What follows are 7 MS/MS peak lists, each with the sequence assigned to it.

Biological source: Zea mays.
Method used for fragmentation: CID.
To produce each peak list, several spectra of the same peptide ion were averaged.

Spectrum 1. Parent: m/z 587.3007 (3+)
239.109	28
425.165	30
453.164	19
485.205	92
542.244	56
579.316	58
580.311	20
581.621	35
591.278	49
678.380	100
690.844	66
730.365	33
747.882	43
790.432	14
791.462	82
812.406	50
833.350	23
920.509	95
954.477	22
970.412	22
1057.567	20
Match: HELHGEHELVLQYR, 90%
Peak labels: 239.109 is a2, 453.164 is int GEHE, 485.205 is b8++, 579.316 is y4, 580.311 is y4 iso1, 581.621 is parent-NH3+++, 591.278 is b10++, 678.380 is y5, 690.844 is y11++, 791.462 is y6, 920.509 is y7, 1057.567 is y8

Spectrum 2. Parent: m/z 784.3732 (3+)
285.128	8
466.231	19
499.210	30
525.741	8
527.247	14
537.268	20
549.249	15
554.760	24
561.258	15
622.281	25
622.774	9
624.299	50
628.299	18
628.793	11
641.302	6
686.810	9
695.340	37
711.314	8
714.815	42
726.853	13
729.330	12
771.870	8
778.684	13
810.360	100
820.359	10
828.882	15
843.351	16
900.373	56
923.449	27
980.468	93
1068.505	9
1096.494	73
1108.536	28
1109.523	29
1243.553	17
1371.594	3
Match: HFIENSN(+0.98)GPVFQGLDASAGSFR, 90%; HFIEN(+0.98)SNGPVFQGLDASAGSFR, 5%
The peaks do not settle the modification site.
Peak labels, assuming the first: 285.128 is b2, 466.231 is y4, 499.210 is b9++, 527.247 is b4, 537.268 is y5, 554.760 is y11++, 622.281 is b11++, 622.774 is b11++ iso1, 624.299 is y6, 628.299 is y12++, 628.793 is y12++ iso1, 641.302 is b5, 695.340 is y7, 711.314 is b6-NH3, 714.815 is b13++, 778.684 is parent-NH3+++, 810.360 is y8, 820.359 is b15-NH3++, 828.882 is b15++, 843.351 is b7, 900.373 is b8, 923.449 is y9, 980.468 is y10, 1068.505 is a10, 1096.494 is b10, 1108.536 is y11, 1109.523 is y11 iso1, 1243.553 is b11, 1371.594 is b12

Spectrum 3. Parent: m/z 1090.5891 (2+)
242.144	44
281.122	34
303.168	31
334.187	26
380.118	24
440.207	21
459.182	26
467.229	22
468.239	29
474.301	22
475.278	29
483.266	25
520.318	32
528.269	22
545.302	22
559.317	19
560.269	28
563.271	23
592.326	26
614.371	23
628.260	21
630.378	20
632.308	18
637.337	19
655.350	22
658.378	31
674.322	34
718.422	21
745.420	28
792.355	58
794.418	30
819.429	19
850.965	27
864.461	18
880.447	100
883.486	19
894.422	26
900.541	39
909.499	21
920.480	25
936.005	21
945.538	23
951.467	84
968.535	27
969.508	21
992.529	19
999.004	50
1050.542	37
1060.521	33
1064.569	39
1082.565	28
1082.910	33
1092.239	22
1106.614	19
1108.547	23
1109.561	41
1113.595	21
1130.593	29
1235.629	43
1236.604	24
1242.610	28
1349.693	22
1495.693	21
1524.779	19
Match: LAGVGFISSIGAGVASDVLYGAR, 90%
Peak labels: 242.144 is b3, 303.168 is y3, 545.302 is b6, 658.378 is b7, 745.420 is b8, 880.447 is y8, 883.486 is y18-NH3++, 920.480 is y19++, 945.538 is b10, 951.467 is y9, 1050.542 is y10, 1130.593 is b13, 1235.629 is y13

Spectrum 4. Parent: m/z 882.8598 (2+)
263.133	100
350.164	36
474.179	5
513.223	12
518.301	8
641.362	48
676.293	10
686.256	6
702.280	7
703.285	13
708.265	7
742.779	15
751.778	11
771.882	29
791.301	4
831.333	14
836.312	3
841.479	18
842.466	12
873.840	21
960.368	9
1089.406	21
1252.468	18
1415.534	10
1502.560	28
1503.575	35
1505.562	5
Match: KDDDLDEEEYYSPF, 99%
Peak labels: 263.133 is y2, 350.164 is y3, 474.179 is b4, 513.223 is y4, 676.293 is y5, 702.280 is b6, 708.265 is b11++, 742.779 is b12-H2O++, 751.778 is b12++, 791.301 is b13-H2O++, 831.333 is b7, 873.840 is parent-H2O++, 960.368 is b8, 1089.406 is b9, 1252.468 is b10, 1415.534 is b11, 1502.560 is b12, 1503.575 is y12-H2O

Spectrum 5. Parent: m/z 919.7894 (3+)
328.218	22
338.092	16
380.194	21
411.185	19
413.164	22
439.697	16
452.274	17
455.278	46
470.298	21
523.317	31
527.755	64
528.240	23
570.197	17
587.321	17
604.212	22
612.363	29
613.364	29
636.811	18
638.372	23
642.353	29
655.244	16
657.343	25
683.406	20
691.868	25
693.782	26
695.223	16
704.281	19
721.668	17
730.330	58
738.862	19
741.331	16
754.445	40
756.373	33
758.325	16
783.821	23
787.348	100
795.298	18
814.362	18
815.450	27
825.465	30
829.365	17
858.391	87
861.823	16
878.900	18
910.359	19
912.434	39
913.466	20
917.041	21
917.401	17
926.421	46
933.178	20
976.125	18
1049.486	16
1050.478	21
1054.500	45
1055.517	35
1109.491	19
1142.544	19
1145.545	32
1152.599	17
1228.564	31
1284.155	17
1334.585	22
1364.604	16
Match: ITLAAAAAAATNSTATESSPVAGPQENDK, 90%
Peak labels: 328.218 is b3, 452.274 is b5-H2O, 470.298 is b5, 523.317 is b6-H2O, 527.755 is y10++, 612.363 is b7, 683.406 is b8, 730.330 is y6, 754.445 is b9, 787.348 is y7, 825.465 is b10, 858.391 is y8, 1054.500 is y10, 1055.517 is y10 iso1, 1228.564 is y12

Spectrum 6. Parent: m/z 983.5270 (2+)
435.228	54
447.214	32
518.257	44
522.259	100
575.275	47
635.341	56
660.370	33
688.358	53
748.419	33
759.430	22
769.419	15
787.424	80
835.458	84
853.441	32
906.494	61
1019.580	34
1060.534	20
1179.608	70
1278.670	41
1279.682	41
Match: LFADAGLVC(+57.02)IASLISPYR, 99%
Peak labels: 435.228 is y3, 447.214 is b4, 518.257 is b5, 522.259 is y4, 575.275 is b6, 635.341 is y5, 660.370 is a7, 688.358 is b7, 748.419 is y6, 759.430 is a8, 769.419 is b8-H2O, 787.424 is b8, 835.458 is y7, 853.441 is y16++, 906.494 is y8, 1019.580 is y9, 1060.534 is b10, 1179.608 is y10, 1278.670 is y11, 1279.682 is y11 iso1

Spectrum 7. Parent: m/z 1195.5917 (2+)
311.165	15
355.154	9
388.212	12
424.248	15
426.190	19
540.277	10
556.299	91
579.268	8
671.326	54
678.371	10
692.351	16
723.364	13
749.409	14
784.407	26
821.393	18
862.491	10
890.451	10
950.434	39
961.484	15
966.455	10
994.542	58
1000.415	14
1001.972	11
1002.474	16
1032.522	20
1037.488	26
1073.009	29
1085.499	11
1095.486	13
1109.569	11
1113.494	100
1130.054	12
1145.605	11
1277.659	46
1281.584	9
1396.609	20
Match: ITGISGYEEYPADPILDPAAALN, 90%
Peak labels: 311.165 is int PAAA, 355.154 is int DPAA, 388.212 is y4, 424.248 is int PAAAL, 556.299 is y6, 671.326 is y7, 692.351 is b7, 784.407 is y8, 821.393 is b8, 950.434 is b9, 994.542 is y10, 1085.499 is a10, 1095.486 is b10-H2O, 1109.569 is y11, 1113.494 is b10, 1277.659 is y13, 1281.584 is b12, 1396.609 is b13